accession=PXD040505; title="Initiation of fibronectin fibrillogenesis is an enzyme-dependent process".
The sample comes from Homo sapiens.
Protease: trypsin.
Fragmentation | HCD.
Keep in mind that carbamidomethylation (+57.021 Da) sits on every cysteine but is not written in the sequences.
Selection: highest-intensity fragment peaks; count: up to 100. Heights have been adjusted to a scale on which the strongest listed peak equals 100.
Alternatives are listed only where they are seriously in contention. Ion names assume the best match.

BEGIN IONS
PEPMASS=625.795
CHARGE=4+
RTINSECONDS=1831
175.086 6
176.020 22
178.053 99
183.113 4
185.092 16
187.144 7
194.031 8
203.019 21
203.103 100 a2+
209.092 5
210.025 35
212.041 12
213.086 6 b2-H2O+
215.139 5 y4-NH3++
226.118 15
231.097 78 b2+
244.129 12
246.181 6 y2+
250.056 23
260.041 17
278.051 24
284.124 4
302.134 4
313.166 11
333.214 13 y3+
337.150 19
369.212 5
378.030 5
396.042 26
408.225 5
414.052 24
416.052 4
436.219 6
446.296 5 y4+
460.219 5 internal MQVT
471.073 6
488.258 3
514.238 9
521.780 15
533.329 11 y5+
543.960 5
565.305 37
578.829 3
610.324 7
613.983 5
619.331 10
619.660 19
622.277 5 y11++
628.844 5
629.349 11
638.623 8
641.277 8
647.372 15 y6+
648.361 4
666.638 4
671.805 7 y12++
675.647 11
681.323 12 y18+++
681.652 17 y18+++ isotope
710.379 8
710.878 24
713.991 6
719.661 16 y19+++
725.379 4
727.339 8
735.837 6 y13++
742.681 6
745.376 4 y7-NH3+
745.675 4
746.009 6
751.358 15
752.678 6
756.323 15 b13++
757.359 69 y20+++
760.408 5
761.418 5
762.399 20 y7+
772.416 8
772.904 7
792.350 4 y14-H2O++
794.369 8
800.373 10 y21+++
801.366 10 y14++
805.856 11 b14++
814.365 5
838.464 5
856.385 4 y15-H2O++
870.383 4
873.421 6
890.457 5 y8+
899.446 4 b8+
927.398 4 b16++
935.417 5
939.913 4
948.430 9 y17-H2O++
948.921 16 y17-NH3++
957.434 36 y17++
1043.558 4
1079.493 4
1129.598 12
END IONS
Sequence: TEIDKPSQMQVTDVQDNSISVK + a calcium ion in place of two protons (+37.947 Da) (site open) (good, 90%)
Organism: Homo sapiens